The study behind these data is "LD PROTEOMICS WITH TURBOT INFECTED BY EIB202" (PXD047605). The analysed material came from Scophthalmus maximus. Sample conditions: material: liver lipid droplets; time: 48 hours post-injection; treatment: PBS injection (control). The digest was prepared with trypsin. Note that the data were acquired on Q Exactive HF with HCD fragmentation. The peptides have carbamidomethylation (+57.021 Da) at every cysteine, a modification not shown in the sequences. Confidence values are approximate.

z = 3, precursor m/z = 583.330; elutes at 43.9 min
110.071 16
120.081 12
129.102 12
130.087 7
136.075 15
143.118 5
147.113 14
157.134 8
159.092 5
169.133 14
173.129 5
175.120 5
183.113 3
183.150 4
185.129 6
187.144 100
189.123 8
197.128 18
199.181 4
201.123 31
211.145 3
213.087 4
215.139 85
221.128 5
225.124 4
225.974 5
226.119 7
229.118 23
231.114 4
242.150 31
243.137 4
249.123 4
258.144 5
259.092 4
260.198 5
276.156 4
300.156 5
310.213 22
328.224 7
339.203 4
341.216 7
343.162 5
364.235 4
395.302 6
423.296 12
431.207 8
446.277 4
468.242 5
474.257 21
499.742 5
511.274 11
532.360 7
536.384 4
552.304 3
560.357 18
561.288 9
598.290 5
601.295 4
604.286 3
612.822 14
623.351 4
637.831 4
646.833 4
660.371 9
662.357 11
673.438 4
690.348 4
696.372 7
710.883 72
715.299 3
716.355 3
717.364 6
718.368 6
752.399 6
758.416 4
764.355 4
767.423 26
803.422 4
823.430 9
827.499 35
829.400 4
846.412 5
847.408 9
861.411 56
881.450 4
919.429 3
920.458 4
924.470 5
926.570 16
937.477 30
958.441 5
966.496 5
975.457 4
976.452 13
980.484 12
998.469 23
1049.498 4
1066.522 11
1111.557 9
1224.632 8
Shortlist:
- TLLPVLLHPYSTHEK [99%]
Molecular formula: C82H130N20O22
Calculated monoisotopic mass: 1746.9669 Da
Bonds covered: 11 of 14
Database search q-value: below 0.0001
Measured neutral mass: 1746.968 Da
Order not shown by the fragments: T1-L2, S11-H13
Fragment annotation: 147.113: y1; 276.156: y2; 601.295: y5; 764.355: y6; 861.411: y7; 431.207: y7++; 998.469: y8; 499.742: y8++; 1111.557: y9; 1224.632: y10; 612.822: y10++; 662.357: y11++; 710.883: y12++; 474.257: y12+++; 767.423: y13++; 215.139: b2; 328.224: b3; 129.102: y1-H2O; 130.087: y1-NH3; 258.144: y2-H2O; 249.123: y4-NH3++; 758.416: y13-H2O++; 197.128: b2-H2O; 310.213: b3-H2O; 187.144: a2; 183.150: LP-CO internal; 211.145: LP internal; 364.235: LLH internal; 423.296: LLPV internal; 560.357: PVLLH internal; 110.071: imm(H); 136.075: imm(Y)